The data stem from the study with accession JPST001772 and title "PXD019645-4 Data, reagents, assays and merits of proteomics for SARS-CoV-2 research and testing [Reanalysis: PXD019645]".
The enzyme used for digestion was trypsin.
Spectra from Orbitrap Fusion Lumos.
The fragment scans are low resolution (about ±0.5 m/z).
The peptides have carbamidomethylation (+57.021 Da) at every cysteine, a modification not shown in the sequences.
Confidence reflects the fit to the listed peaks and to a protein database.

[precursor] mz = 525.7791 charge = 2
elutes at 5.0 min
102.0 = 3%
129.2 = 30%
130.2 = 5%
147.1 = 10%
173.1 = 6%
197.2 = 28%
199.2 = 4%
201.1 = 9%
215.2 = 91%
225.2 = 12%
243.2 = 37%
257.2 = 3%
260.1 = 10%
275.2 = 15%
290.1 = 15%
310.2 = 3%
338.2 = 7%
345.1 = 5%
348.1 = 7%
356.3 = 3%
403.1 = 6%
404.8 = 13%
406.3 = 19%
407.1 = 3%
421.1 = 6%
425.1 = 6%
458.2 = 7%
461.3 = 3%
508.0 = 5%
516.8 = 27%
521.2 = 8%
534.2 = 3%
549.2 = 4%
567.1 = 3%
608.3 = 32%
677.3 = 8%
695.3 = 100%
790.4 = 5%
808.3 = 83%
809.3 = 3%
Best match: ELLSSDMKK, 99%
Modified residues: none
Molecular formula: C44H79N11O16S
Monoisotopic mass: 1049.5427 Da
Peak identities:
mz,ion
102.0,a1
129.2,y1-H2O
147.1,y1
215.2,a2
225.2,b2-H2O
243.2,b2
257.2,y2-H2O
275.2,y2
338.2,b3-H2O
348.1,y6++
356.3,b3
404.8,y7++
406.3,y3
407.1,y3 13C
461.3,y8++
516.8,parent-H2O++
521.2,y4
608.3,y5
677.3,y6-H2O
695.3,y6
790.4,y7-H2O
808.3,y7
809.3,y7 13C